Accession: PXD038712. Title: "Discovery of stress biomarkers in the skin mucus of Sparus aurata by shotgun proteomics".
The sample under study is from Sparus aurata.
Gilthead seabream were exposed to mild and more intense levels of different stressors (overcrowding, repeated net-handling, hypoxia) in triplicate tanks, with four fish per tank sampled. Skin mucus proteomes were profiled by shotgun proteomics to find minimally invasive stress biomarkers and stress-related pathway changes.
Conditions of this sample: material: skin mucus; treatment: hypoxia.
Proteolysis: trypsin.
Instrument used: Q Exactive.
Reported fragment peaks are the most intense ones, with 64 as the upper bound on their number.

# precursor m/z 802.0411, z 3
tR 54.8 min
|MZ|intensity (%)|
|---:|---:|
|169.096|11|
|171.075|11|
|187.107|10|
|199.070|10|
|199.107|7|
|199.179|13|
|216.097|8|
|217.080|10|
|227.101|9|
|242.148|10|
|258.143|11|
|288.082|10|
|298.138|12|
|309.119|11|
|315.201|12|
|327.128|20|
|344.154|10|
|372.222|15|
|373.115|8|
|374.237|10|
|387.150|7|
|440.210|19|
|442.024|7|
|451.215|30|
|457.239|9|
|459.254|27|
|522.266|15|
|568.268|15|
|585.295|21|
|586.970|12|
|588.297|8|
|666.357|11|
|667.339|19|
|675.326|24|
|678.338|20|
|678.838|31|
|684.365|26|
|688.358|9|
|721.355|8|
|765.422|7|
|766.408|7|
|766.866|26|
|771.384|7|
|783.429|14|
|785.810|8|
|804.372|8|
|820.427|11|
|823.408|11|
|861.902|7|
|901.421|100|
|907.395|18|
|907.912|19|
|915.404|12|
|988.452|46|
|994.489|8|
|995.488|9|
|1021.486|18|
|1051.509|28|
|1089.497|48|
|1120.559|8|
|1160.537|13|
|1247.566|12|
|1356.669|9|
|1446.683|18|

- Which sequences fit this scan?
  QSQLQVVDDGSSATSPESESGPAK
Reliability: 99%
Other possibilities: n/a

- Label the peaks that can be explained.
  internal PA 169.096, b2-NH3 199.070, internal PE-CO 199.107, b2 216.097, internal ES 217.080, internal PE 227.101, internal QL 242.148, internal DDG 288.082, y3 315.201, b3-NH3 327.128, b3 344.154, y4 372.222, internal VDDG 387.150, b4-NH3 440.210, y9²⁺ 451.215, b4 457.239, y5 459.254, b5-NH3 568.268, b5 585.295, y6 588.297, b6-H2O 666.357, b6-NH3 667.339, y7 675.326, b6 684.365, b7-H2O 765.422, b7-NH3 766.408, b7 783.429, y8 804.372, y9 901.421, y10 988.452, y11 1089.497, y12 1160.537, y13 1247.566

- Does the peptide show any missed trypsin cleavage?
  The peptide contains none.

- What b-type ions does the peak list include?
  b2, b3, b4, b5, b6 and b7.

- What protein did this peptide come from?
  Dynactin subunit 1 (DCTN1, A0A671VPS1), residues 77 to 100.

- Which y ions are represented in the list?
  y3, y4, y5, y6, y7, y8, y9, y10, y11, y12 and y13.